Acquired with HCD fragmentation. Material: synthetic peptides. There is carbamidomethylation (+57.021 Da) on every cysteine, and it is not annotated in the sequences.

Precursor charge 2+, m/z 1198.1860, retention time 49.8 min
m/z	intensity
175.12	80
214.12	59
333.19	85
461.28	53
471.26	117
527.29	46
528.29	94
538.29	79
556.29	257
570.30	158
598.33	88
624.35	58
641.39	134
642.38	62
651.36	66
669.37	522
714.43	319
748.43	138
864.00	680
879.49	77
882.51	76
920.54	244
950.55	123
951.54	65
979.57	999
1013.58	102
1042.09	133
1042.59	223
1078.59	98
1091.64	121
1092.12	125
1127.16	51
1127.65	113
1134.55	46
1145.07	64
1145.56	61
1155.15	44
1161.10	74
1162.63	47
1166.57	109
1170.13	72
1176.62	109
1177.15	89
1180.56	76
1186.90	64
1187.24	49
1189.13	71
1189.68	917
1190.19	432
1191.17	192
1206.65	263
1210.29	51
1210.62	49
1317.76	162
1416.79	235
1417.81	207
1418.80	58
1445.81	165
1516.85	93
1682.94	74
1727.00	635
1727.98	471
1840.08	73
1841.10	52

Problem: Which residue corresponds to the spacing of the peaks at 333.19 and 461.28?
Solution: The gap comes to 128.09. The residue that fits is lysine (K), residue mass 128.09.

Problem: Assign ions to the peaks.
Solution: y10 = 979.57, precursor-NH3(2+) = 1189.68, y17(2+) = 864.00, y17 = 1727.00, b7 = 669.37, y7 = 714.43, b12 = 1206.65, b6 = 556.29, y18(2+) = 920.54, b14 = 1416.79, y20(2+) iso1 = 1042.59, y14 = 1445.81, y13 = 1317.76, y20(2+) = 1042.09, b10 = 950.55, y21(2+) = 1091.64, y19(2+) = 1013.58, b11 = 1078.59, a6 = 528.29, y15 = 1516.85, y3 = 333.19, y1 = 175.12, int PLAQQ = 538.29, b9 = 879.49, y9 = 882.51, y18 = 1840.08, b7-H2O = 651.36, b3 = 214.12, y4 = 461.28, y22(2+) = 1127.16

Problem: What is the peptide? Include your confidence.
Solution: AAAVGWLPLAQQPLPPAPGVKASR
Estimated confidence: confident, 99%
Lower-ranked matches: n/a

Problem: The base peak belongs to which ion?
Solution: Ion: y10. m/z: 979.57. Corresponds to the last 10 residues (PPAPGVKASR), charge 1+.

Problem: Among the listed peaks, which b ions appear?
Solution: b3, b6, b7, b9, b10, b11, b12 and b14.

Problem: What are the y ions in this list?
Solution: y1, y3, y4, y7, y9, y10, y13, y14, y15, y17, y18, y19, y20, y21 and y22.

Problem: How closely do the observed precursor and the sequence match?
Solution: The error is +1.6 ppm relative to the theoretical m/z of 1198.1841.